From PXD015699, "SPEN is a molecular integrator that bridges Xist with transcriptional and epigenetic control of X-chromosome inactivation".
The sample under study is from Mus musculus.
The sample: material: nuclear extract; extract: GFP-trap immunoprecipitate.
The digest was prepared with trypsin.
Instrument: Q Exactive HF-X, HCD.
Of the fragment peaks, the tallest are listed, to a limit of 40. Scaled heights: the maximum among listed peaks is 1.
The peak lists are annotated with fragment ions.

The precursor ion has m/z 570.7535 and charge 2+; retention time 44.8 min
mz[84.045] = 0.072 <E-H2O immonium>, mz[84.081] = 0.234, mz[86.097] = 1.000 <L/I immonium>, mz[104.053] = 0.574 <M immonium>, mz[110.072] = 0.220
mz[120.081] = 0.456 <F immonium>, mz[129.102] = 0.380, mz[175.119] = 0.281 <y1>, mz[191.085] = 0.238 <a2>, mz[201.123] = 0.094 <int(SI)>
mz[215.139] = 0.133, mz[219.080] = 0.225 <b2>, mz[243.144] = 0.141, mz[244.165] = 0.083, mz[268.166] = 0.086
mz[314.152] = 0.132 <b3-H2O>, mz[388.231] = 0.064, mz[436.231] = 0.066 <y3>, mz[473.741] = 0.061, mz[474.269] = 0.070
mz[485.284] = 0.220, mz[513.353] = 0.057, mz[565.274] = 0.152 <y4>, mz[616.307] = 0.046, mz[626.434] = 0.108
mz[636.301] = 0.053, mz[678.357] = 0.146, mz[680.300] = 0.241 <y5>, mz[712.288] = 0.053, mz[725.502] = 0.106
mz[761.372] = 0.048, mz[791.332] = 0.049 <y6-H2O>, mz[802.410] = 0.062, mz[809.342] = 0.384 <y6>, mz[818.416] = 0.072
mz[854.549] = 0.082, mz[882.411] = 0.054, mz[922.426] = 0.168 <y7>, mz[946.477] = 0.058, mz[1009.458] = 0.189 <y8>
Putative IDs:
  MSIEDENFR [confident]
Modified residues: none; Precursor mass error: +0.6 ppm; Backbone bonds with an ion: 7 of 8; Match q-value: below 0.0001; Source protein: Zinc finger CCCH domain-containing protein 14 (Zc3h14, Q8BJ05); Position in protein: 284-292; Order not fixed by the main ion series: N7-F8